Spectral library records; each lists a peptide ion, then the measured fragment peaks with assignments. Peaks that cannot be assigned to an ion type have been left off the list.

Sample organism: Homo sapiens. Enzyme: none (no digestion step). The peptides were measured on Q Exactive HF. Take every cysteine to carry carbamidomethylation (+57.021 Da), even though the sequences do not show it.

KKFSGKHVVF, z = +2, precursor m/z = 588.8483
84.081 58.4 = immonium K-NH3
101.108 3.9 = a1
110.072 9.3 = immonium H
120.081 5.4 = immonium F
166.086 5.7 = y1
240.171 3.9 = b2-NH3
257.197 9.2 = b2
265.155 15.0 = y2
447.770 3.9 = b8-H2O++
448.263 7.6 = b8-NH3++
501.281 6.4 = y4
676.413 6.3 = b6
755.418 22.4 = y7-H2O
773.428 7.1 = y7
795.460 18.1 = b7-H2O
884.548 24.4 = a8
912.544 79.9 = b8
920.500 31.0 = y8
983.614 44.1 = a9
994.588 8.6 = b9-NH3
1011.609 100.0 = b9
1048.591 20.6 = y9
Certainty: very strong

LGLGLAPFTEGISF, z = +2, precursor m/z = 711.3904
120.081 99.5 = immonium F
143.118 12.9 = a2
166.086 65.5 = y1
171.113 10.4 = b2
173.129 8.5 = internal-IS-CO
201.123 21.8 = internal-IS
228.134 6.5 = internal-GLG
235.108 9.8 = y2-H2O
242.150 6.2 = internal-GLA
253.118 100.0 = y2
341.218 10.7 = b4
426.308 11.8 = a5
454.302 7.6 = b5
475.220 11.7 = internal-PFTE
497.344 22.8 = a6
507.330 8.9 = b6-H2O
525.340 17.0 = b6
532.240 26.0 = internal-PFTEG
645.323 24.4 = internal-PFTEGI
879.424 12.0 = y8-H2O
897.428 25.8 = y8
1038.559 17.3 = b11-H2O
1056.573 44.0 = b11
1169.649 6.5 = b12
Certainty: very strong

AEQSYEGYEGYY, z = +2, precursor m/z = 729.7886
101.071 6.1 = immonium Q
102.055 4.7 = immonium E
136.076 100.0 = immonium Y
173.093 3.6 = a2
182.081 44.5 = y1
187.071 3.5 = internal-EG
193.097 19.4 = internal-GY-CO
198.088 2.0 = internal-QS-H2O
201.087 8.2 = b2
216.098 2.3 = internal-QS
221.092 10.3 = internal-GY
240.098 2.6 = internal-EQ-H2O
251.103 3.0 = internal-SY
258.109 3.0 = internal-EQ
293.113 5.2 = internal-YE
329.146 7.0 = b3
332.125 4.0 = internal-YEG-H2O
345.144 13.0 = y2
350.135 12.0 = internal-YEG
398.167 4.7 = b4-H2O
402.167 2.5 = y3
407.156 2.9 = internal-GYEG
416.178 3.5 = b4
479.178 2.7 = internal-EGYE
508.204 2.6 = internal-EQSY
513.199 2.1 = y4-H2O
531.208 3.3 = y4
561.231 4.6 = b5-H2O
579.241 2.5 = b5
690.274 2.5 = b6-H2O
708.284 2.9 = b6
747.294 2.0 = b7-H2O
765.304 4.7 = b7
910.360 2.4 = b8-H2O
928.370 3.2 = b8
1039.400 2.4 = b9-H2O
1096.422 2.9 = b10-H2O
1114.432 7.7 = b10
Certainty: very strong

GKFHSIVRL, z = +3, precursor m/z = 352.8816
84.081 27.6 = immonium K-NH3
86.097 100.0 = immonium L/I
120.081 31.9 = immonium F
169.098 5.2 = b2-NH3
186.124 7.6 = b2
235.630 8.5 = b4++
288.204 4.9 = y2
387.272 46.8 = y3
500.355 20.1 = y4
569.376 6.4 = y5-H2O
587.389 67.9 = y5
724.448 26.4 = y6
853.506 59.9 = y7-H2O
871.518 31.4 = y7
925.537 27.6 = b8
Certainty: very strong